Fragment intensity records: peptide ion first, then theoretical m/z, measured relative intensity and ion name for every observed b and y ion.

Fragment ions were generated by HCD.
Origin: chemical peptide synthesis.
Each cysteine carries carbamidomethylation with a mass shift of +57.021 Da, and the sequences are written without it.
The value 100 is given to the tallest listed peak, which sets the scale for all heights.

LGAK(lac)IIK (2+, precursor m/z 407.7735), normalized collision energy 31
- [147.113, 71] = y1
- [171.113, 1] = b2
- [242.150, 24] = b3
- [260.197, 27] = y2
- [351.231, 6] = y6(2+)
- [373.281, 16] = y3
- [442.266, 24] = b4
- [555.350, 12] = b5
- [573.397, 100] = y4
- [668.434, 2] = b6
- [701.456, 60] = y6

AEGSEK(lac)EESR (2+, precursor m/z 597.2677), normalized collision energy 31
- [175.119, 39] = y1
- [201.087, 44] = b2
- [258.108, 13] = b3
- [262.151, 24] = y2
- [345.140, 6] = b4
- [391.194, 17] = y3
- [497.228, 1] = y8(2+)
- [520.236, 54] = y4
- [720.352, 34] = y5
- [849.395, 31] = y6
- [932.384, 9] = b8
- [936.427, 30] = y7
- [993.448, 100] = y8
- [1122.491, 2] = y9

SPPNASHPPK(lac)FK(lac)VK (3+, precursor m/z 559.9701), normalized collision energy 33
- [147.113, 38] = y1
- [185.092, 23] = b2
- [246.181, 6] = y2
- [297.186, 11] = y4(2+)
- [445.771, 8] = y6(2+)
- [494.297, 33] = y7(2+)
- [593.366, 4] = y4
- [606.343, 4] = y9(2+)
- [641.861, 9] = y10(2+)
- [691.316, 11] = b7
- [698.883, 9] = y11(2+)
- [747.409, 83] = y12(2+)
- [890.535, 15] = y6
- [987.587, 100] = y7
- [1124.646, 6] = y8

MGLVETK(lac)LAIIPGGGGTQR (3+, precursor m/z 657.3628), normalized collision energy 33
- [175.119, 21] = y1
- [303.178, 8] = y2
- [365.186, 45] = y8(2+)
- [416.218, 6] = b7(2+)
- [575.290, 10] = y6
- [632.311, 34] = y7
- [729.364, 100] = y8
- [831.428, 7] = b7
- [842.448, 6] = y9
- [944.512, 6] = b8
- [1015.549, 16] = b9

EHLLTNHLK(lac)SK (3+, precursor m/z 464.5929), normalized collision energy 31
- [147.113, 44] = y1
- [234.145, 51] = y2
- [247.142, 3] = b4(2+)
- [267.109, 100] = b2
- [274.176, 12] = y4(2+)
- [342.706, 48] = y5(2+)
- [380.193, 49] = b3
- [399.727, 14] = y6(2+)
- [423.217, 16] = b7(2+)
- [434.261, 80] = y3
- [450.251, 44] = y7(2+)
- [479.759, 2] = b8(2+)
- [493.277, 4] = b4
- [506.793, 72] = y8(2+)
- [547.345, 73] = y4
- [563.335, 84] = y9(2+)
- [594.325, 7] = b5
- [631.864, 8] = y10(2+)
- [684.404, 23] = y5
- [708.367, 14] = b6
- [798.447, 19] = y6
- [845.426, 7] = b7
- [899.495, 48] = y7

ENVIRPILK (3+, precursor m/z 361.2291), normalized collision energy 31
- [147.113, 84] = y1
- [187.144, 2] = y3(2+)
- [235.670, 15] = y4(2+)
- [244.093, 6] = b2
- [260.197, 34] = y2
- [306.677, 1] = b5(2+)
- [313.721, 100] = y5(2+)
- [370.263, 94] = y6(2+)
- [373.281, 5] = y3
- [419.797, 39] = y7(2+)
- [470.334, 28] = y4
- [476.819, 9] = y8(2+)
- [626.435, 6] = y5
- [739.519, 2] = y6
- [822.483, 1] = b7
- [838.587, 1] = y7

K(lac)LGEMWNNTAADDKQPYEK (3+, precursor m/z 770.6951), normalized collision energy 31
- [147.113, 24] = y1
- [276.155, 22] = y2
- [314.207, 52] = b2
- [371.229, 25] = b3
- [396.716, 3] = y6(2+)
- [409.199, 1] = b6(2+)
- [439.219, 8] = y3
- [454.230, 6] = y7(2+)
- [500.271, 21] = b4
- [511.743, 1] = y8(2+)
- [523.242, 7] = b8(2+)
- [536.271, 100] = y4
- [547.262, 4] = y9(2+)
- [573.766, 3] = b9(2+)
- [582.780, 6] = y10(2+)
- [631.312, 13] = b5
- [633.304, 5] = y11(2+)
- [664.330, 11] = y5
- [690.326, 8] = y12(2+)
- [747.347, 23] = y13(2+)
- [792.425, 18] = y6
- [817.391, 4] = b6
- [823.878, 1] = b14(2+)
- [840.387, 15] = y14(2+)
- [905.907, 18] = y15(2+)
- [907.452, 12] = y7
- [931.434, 4] = b7
- [970.428, 4] = y16(2+)
- [998.939, 53] = y17(2+)
- [1022.479, 17] = y8
- [1045.477, 2] = b8
- [1055.481, 9] = y18(2+)
- [1082.486, 1] = b18(2+)
- [1093.516, 29] = y9
- [1146.525, 4] = b9
- [1164.553, 30] = y10
- [1217.562, 1] = b10
- [1265.601, 13] = y11
- [1379.644, 8] = y12
- [1403.626, 1] = b12
- [1493.687, 9] = y13
- [1679.766, 1] = y14

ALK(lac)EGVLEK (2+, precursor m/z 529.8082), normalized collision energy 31
- [147.113, 87] = y1
- [185.128, 93] = b2
- [276.155, 14] = y2
- [385.245, 33] = b3
- [389.239, 22] = y3
- [437.748, 27] = y7(2+)
- [456.755, 2] = b8(2+)
- [488.308, 5] = y4
- [494.290, 32] = y8(2+)
- [545.329, 36] = y5
- [571.309, 19] = b5
- [670.377, 9] = b6
- [674.372, 57] = y6
- [783.461, 1] = b7
- [874.488, 100] = y7
- [987.572, 4] = y8

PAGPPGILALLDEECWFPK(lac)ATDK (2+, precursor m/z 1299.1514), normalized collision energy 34
- [147.113, 5] = y1
- [169.097, 3] = b2
- [226.119, 11] = b3
- [262.140, 6] = y2
- [323.171, 8] = b4
- [363.187, 10] = y3
- [420.224, 3] = b5
- [434.225, 20] = y4
- [477.246, 18] = b6
- [590.330, 23] = b7
- [634.341, 7] = y5
- [703.414, 12] = b8
- [731.393, 100] = y6
- [774.451, 12] = b9
- [878.462, 21] = y7
- [887.535, 8] = b10
- [1000.619, 3] = b11
- [1061.032, 1] = y17(2+)
- [1064.541, 5] = y8
- [1115.646, 2] = b12
- [1215.106, 5] = y21(2+)
- [1244.688, 2] = b13
- [1373.731, 1] = b14

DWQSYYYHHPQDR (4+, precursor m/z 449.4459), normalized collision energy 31
- [175.119, 60] = y1
- [258.132, 40] = y4(2+)
- [290.146, 4] = y2
- [302.114, 36] = b2
- [326.662, 21] = y5(2+)
- [372.505, 7] = y8(3+)
- [395.191, 32] = y6(2+)
- [418.204, 14] = y3
- [426.860, 7] = y9(3+)
- [430.172, 6] = b3
- [455.871, 15] = y10(3+)
- [476.723, 38] = y7(2+)
- [515.257, 100] = y4
- [517.204, 1] = b4
- [558.255, 65] = y8(2+)
- [560.583, 1] = y12(3+)
- [639.786, 5] = y9(2+)
- [652.316, 63] = y5
- [680.267, 1] = b5
- [683.302, 25] = y10(2+)
- [789.375, 16] = y6
- [843.331, 1] = b6
- [952.438, 2] = y7
- [1115.502, 1] = y8
- [1143.453, 1] = b8

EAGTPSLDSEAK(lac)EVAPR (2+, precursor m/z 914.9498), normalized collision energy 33
- [175.119, 17] = y1
- [201.087, 7] = b2
- [258.108, 11] = b3
- [272.172, 24] = y2
- [343.209, 24] = y3
- [359.156, 7] = b4
- [442.277, 11] = y4
- [571.320, 14] = y5
- [735.875, 36] = y13(2+)
- [771.436, 15] = y6
- [842.473, 23] = y7
- [850.429, 2] = y16(2+)
- [971.516, 11] = y8
- [1058.548, 44] = y9
- [1173.575, 49] = y10
- [1286.659, 23] = y11
- [1373.691, 32] = y12
- [1470.743, 100] = y13